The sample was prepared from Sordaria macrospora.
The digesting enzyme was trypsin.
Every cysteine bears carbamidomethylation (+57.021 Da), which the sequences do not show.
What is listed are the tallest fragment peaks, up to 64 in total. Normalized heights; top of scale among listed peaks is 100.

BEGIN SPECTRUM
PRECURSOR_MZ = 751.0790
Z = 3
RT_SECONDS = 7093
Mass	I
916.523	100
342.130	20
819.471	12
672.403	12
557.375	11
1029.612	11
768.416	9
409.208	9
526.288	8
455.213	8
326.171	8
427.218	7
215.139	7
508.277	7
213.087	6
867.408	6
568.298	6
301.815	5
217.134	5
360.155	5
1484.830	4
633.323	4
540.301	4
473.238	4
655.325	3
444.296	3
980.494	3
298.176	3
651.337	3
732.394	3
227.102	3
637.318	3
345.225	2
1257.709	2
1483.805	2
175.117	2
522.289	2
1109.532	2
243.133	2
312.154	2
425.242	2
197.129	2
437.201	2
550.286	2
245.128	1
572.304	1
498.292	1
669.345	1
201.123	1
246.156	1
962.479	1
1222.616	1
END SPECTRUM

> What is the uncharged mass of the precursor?
The m/z less the proton mass (1.00728), all multiplied by 3, is 2250.215 Da.

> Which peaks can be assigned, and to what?
  175.117 y1
  246.156 y2
  345.225 y3
  444.296 y4
  557.375 y5
  672.403 y6
  819.471 y7
  916.523 y8
  1029.612 y9
  1257.709 y11
  1483.805 y13
  243.133 b2
  455.213 b4
  568.298 b5
  669.345 b6
  768.416 b7
  1109.532 b10
  1222.616 b11
  437.201 b4-H2O
  550.286 b5-H2O
  651.337 b6-H2O
  215.139 a2
  427.218 a4
  540.301 a5
  197.129 VP internal
  201.123 TV internal
  213.087 PD internal
  217.134 PF-CO internal
  227.102 PE internal
  245.128 PF internal
  298.176 TVP internal
  326.171 LPD internal
  342.130 PED internal
  360.155 PFD internal
  473.238 LPFD internal
  526.288 PDITV internal
  572.304 PFDLV internal

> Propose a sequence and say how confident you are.
ELPDITVPEDILPFDLVVAR
Assignment confidence: very strong, 99%

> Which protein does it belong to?
SKT5 protein (SMACR_03533, A0A8S9A2K7), residues 312 to 331.

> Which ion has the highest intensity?
Identity of m/z 916.523: y8 - the last 8 residues (PFDLVVAR), charge 1+.

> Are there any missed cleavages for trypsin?
The peptide contains none.